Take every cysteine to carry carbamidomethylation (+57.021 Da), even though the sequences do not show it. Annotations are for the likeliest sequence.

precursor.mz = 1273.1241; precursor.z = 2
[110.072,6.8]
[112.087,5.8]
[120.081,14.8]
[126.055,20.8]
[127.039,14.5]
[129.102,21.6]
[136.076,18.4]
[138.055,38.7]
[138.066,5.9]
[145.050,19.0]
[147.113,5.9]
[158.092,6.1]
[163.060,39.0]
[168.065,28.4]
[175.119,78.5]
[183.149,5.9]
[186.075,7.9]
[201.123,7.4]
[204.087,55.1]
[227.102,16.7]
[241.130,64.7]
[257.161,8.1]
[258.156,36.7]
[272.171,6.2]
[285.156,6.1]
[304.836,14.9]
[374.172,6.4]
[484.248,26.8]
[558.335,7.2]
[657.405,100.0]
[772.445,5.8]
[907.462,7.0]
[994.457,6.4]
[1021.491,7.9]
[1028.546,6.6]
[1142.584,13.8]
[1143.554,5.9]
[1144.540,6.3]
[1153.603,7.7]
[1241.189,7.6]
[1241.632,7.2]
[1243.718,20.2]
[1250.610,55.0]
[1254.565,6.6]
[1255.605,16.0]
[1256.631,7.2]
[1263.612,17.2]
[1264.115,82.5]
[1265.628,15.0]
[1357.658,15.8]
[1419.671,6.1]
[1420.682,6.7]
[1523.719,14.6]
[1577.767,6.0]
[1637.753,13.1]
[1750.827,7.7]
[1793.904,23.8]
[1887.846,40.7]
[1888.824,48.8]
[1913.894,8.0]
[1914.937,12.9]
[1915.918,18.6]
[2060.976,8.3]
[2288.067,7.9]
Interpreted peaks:
- y1, 175.119
- y5, 558.335
- y6, 657.405
- y7, 772.445
- y16, 1914.937
- y19, 2288.067
- y19^2+, 1144.540
- b2, 258.156
- b4, 484.248
- b7, 907.462
- b8, 1021.491
- b15, 1888.824
- b16^2+, 994.457
- y1-NH3, 158.092
- y2-NH3, 257.161
- y11-H2O, 1256.631
- y12-H2O, 1419.671
- y12-NH3, 1420.682
- b2-NH3, 241.130
- b10-NH3, 1254.565
- parent-H2O^2+, 1264.115
- int PE, 227.102
- int VNA, 285.156
- int PEF, 374.172
- imm. R-NH3, 112.087
- imm. F, 120.081
- imm. Y, 136.076
Peptide candidates: {"TRPEFYLNSYMNKQ[Deamidated]DVVNAVR": "low", "TRPEFYLNSYMN[Deamidated]KQDVVNAVR": "very low"}
The doubt is over which residue is modified.
Source protein: Collagen alpha-3(VI) chain (COL6A3, P12111); Protein positions: 1076-1096; Organism: Homo sapiens; Observed mass: 2544.234 Da

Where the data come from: Sample species: Homo sapiens. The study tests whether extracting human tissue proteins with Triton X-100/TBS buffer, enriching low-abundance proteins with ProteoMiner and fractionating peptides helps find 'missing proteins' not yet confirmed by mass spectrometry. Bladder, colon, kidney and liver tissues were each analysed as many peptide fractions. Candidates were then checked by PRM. Conditions of this sample: material: liver tissue; method: LC-MS/MS, Q Exactive HF. The protein sample was treated with trypsin for digestion. Fragmented using HCD.